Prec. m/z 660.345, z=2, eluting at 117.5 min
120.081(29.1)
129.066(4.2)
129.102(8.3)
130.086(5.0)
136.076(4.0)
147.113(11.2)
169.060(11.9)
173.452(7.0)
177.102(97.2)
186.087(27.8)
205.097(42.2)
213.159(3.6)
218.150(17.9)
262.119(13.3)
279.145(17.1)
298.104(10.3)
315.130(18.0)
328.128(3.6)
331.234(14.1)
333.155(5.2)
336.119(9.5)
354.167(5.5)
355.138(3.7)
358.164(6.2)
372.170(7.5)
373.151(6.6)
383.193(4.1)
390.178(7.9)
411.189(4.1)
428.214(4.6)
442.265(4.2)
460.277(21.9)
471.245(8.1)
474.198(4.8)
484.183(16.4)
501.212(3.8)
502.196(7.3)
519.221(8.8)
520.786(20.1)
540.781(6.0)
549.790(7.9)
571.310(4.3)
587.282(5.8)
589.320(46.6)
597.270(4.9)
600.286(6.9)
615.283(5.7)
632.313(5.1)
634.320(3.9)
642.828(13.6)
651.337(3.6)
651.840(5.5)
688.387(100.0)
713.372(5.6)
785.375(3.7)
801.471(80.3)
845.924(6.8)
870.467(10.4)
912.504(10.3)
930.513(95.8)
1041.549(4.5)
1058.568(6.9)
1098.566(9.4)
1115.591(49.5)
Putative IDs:
1. GFGQEIVEELAK: 0.99
PTMs: none | Formula: C59H94N14O20 | Theoretical neutral mass: 1318.6769 Da | Explained intensity: 82% | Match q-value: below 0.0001 | Precursor neutral mass: 1318.675 Da | Order taken from the database: G1-F2
Annotated peaks:
147.113	y1
218.150	y2
331.234	y3
460.277	y4
589.320	y5
688.387	y6
801.471	y7
930.513	y8
1058.568	y9
1115.591	y10
205.097	b2
262.119	b3
390.178	b4
519.221	b5
129.102	y1-H2O
130.086	y1-NH3
442.265	y4-H2O
571.310	y5-H2O
912.504	y8-H2O
1041.549	y9-NH3
520.786	y9-H2O 2+
1098.566	y10-NH3
549.790	y10-NH3 2+
372.170	b4-H2O
373.151	b4-NH3
501.212	b5-H2O
502.196	b5-NH3
615.283	b6-NH3
177.102	a2
651.337	parent-H2O 2+
186.087	GQ internal
213.159	IV internal
315.130	GQE internal
333.155	FGQ internal
428.214	GQEI internal
471.245	EIVE internal
120.081	imm F
651.840	parent-H2O 2+ iso1

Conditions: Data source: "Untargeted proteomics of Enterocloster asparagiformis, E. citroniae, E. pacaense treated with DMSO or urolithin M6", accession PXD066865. Proteins were subjected to digestion with trypsin. For these measurements the instrument was Orbitrap Fusion.